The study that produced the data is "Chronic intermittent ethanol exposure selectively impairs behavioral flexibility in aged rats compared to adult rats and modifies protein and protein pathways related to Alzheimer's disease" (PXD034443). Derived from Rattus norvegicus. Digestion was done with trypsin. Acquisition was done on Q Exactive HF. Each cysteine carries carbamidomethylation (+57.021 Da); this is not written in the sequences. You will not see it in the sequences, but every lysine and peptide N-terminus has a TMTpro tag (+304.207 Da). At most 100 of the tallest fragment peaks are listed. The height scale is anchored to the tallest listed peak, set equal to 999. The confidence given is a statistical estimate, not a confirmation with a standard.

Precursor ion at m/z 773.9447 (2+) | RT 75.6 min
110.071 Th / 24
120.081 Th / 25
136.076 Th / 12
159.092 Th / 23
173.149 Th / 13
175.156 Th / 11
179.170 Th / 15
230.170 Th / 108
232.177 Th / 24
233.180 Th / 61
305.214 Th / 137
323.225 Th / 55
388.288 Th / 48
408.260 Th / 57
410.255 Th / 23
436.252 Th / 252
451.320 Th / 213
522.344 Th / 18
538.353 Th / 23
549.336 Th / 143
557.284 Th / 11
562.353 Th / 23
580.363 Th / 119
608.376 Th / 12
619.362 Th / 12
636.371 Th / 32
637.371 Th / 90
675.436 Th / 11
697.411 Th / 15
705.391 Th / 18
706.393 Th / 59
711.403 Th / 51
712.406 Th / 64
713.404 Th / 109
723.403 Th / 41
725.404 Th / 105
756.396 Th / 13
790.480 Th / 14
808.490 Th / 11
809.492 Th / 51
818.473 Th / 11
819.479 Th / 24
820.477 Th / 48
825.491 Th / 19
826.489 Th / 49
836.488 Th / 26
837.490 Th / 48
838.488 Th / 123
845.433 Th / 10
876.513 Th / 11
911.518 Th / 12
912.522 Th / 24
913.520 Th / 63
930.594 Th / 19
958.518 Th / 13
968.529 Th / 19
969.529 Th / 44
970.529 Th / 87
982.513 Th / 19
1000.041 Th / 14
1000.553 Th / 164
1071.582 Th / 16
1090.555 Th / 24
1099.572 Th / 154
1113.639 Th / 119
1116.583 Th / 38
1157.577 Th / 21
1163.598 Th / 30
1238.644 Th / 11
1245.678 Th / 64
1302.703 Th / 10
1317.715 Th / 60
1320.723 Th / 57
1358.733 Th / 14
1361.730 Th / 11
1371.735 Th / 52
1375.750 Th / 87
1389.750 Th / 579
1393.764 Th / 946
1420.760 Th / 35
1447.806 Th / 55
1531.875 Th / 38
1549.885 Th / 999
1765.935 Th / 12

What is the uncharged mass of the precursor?
By the relation M = (m/z − 1.00728) × 2, M is 1545.875 Da.

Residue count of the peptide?
8 residues.

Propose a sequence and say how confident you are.
1. MLSSIMEK, 99%

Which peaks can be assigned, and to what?
436.25 = b1, 451.32 = y1, 549.34 = b2, 305.21 = tag ion, 580.36 = y2, 408.26 = a1, 711.40 = y3, 723.40 = b4, 636.37 = b3, 836.49 = b5, 562.35 = y2-H2O, 705.39 = b4-H2O, 911.52 = y5, 608.38 = a3, 808.49 = a5, 818.47 = b5-H2O

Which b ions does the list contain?
b1, b2, b3, b4 and b5.